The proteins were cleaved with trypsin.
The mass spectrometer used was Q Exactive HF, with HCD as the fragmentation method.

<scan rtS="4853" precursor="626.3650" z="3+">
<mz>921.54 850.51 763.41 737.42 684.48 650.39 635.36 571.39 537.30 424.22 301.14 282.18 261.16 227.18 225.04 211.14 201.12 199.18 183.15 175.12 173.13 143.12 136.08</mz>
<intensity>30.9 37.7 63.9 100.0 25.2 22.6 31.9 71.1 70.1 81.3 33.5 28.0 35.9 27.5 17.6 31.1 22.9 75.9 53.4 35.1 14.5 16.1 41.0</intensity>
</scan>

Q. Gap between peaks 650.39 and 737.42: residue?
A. Gap: 87.03 | Match: serine (S) | Residue mass: 87.03

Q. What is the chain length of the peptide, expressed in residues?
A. A total of 17 residues.

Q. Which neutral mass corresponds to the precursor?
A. The neutral mass is 1876.073 Da, from (m/z − 1.00728) × 3.

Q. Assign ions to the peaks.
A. 261.16 [y2]; 424.22 [y3]; 537.30 [y4]; 650.39 [y5]; 737.42 [y6]; 850.51 [y7]; 921.54 [y8]; 227.18 [b2]; 199.18 [a2]; 173.13 [internal-LS-CO]; 183.15 [internal-PI-CO]; 201.12 [internal-LS]; 211.14 [internal-PI]; 282.18 [internal-PIA]; 136.08 [imm Y]

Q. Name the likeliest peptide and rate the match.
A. LIGYPIAVEALSLIYNK (99%)

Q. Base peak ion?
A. m/z 737.42 is labelled y6, which refers to the last 6 residues (SLIYNK), charge 1+.